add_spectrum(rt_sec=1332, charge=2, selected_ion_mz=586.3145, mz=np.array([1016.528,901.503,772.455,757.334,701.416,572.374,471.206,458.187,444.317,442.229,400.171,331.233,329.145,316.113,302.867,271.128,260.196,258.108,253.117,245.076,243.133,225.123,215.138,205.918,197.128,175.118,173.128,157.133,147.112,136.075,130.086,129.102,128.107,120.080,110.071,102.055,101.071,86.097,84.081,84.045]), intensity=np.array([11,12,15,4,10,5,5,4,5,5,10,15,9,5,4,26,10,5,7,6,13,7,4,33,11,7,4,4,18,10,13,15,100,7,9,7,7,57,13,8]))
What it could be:
- (ac)-LDEAEQLALK (prob. 45%)
- (ac)-LDEAEQIALK (prob. 45%)
The sequence fits with Ile and with Leu.
Peak labels for the first candidate:
128.107: a1
86.097: immonium L/I
271.128: b2
147.112: y1
772.455: y7
129.102: y1-H2O
331.233: y3
243.133: a2
130.086: y1-NH3
84.081: immonium K-NH3
901.503: y8
1016.528: y9
260.196: y2
400.171: b3
701.416: y6
329.145: internal AEQ
84.045: immonium E-H2O
102.055: immonium E
253.117: b2-H2O
101.071: immonium Q
245.076: internal DE
471.206: b4
442.229: internal AEQL
316.113: internal DEA
258.108: internal EQ
444.317: y4
572.374: y5
458.187: internal EAEQ

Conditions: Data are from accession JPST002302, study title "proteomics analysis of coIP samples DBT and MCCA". The sample was prepared from Mus musculus. Recorded for this sample: genotype: wild type; treatment: IgG control pull-down. Enzymatic digestion was performed using trypsin. Instrument: Q Exactive, HCD.